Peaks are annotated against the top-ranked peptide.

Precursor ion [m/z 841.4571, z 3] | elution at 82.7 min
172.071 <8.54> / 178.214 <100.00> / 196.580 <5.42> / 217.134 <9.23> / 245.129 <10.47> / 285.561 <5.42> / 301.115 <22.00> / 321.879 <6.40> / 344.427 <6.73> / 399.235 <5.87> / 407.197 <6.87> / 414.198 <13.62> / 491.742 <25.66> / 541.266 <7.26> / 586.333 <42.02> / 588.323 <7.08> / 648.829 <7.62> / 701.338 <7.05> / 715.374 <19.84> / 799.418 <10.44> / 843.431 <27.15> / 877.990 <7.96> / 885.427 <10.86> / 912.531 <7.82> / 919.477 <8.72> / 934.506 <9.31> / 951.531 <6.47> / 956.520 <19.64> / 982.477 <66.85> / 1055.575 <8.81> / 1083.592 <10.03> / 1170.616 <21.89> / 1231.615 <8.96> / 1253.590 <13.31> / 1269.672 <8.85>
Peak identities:
| m/z | ion |
|---|---|
| 586.333 | y6 |
| 715.374 | y7 |
| 843.431 | y8 |
| 956.520 | y9 |
| 1055.575 | y10 |
| 1170.616 | y11 |
| 1269.672 | y12 |
| 877.990 | y16²⁺ |
| 934.506 | y17²⁺ |
| 172.071 | b2 |
| 301.115 | b3 |
| 414.198 | b4 |
| 399.235 | internal-VGK(gg) |
Peptide matches:
#1 NGEILQISVGK(gg)VDVIQEPGLSGR: 99%
Modified residues: a diglycine remnant of ubiquitin on K11
Calculated monoisotopic mass: 2521.3500 Da
Precursor mass error: -0.2 ppm
Intensity explained: 38%
Backbone bonds with an ion: 12 of 22
Organism: Homo sapiens
Neutral mass: 2521.349 Da
Order taken from the database: N1-G2, L5-Q6, S8-K11, P18-R23

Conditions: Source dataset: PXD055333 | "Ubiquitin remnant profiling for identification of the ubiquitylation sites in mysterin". Species of origin: Homo sapiens. The sample: strain: HEK293T; material: cells; genotype: mysterin RING finger mutant (H4014N) overexpression; extract: K-ε-GG ubiquitin remnant peptide enrichment. Digestion of the proteins employed trypsin. Fragment spectra were generated by HCD and measured on Orbitrap Fusion Lumos.